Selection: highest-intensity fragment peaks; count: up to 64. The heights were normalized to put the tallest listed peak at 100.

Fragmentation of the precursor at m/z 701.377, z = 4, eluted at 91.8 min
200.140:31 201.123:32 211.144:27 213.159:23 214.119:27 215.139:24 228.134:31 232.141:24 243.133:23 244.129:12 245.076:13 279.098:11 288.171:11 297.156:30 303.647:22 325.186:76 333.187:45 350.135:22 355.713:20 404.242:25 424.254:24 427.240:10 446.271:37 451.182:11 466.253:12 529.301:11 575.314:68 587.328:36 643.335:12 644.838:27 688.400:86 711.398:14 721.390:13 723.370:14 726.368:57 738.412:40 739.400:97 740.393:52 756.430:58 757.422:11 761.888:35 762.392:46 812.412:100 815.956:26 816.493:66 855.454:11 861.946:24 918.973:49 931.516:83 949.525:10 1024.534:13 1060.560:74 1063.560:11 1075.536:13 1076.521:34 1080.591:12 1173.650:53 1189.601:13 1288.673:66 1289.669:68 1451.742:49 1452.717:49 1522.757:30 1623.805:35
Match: QVDKTALPINVTAYDLEDKLEITGR
Est. probability: 99%
Runners-up: none found
Modifications: none
Monoisotopic mass: 2801.4811 Da
Matched intensity: 81%
Cleavages seen: 19 of 24
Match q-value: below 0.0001
Protein: RIP metalloprotease (IGS65_009450, A0AAX1K2A9)
Position in protein: 103-127
Species: Streptococcus mutans
Peak assignments: a2 at 200.140; int VT at 201.123; int LP at 211.144; int NV at 214.119; int IT at 215.139; b2 at 228.134; y2 at 232.141; int LE at 243.133; int DK at 244.129; int ED at 245.076; int YD at 279.098; int PIN at 325.186; y3 at 333.187; int AYD at 350.135; int PINV at 424.254; b8++ at 427.240; y4 at 446.271; int TAYD at 451.182; y5 at 575.314; y10++ at 587.328; b6 at 643.335; y11++ at 644.838; y6 at 688.400; y12++ at 726.368; b7-H2O at 738.412; b7-NH3 at 739.400; b7 at 756.430; y13++ at 761.888; y13++ iso1 at 762.392; y14++ at 812.412; y7 at 816.493; y15++ at 861.946; y16++ at 918.973; y8 at 931.516; b9-NH3 at 949.525; y9 at 1060.560; b10-NH3 at 1063.560; b10 at 1080.591; y10 at 1173.650; y11 at 1288.673; y11 iso1 at 1289.669; y12 at 1451.742; y13 at 1522.757; y14 at 1623.805

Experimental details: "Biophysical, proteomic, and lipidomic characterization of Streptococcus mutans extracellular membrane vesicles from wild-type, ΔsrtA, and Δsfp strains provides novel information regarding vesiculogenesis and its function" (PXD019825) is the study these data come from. Material from Streptococcus mutans serotype C was analysed. Sample details: material: cytoplasmic membrane; medium: Terleckyj defined medium; genotype: srtA deletion. Digested with trypsin. MS used: Q Exactive HF.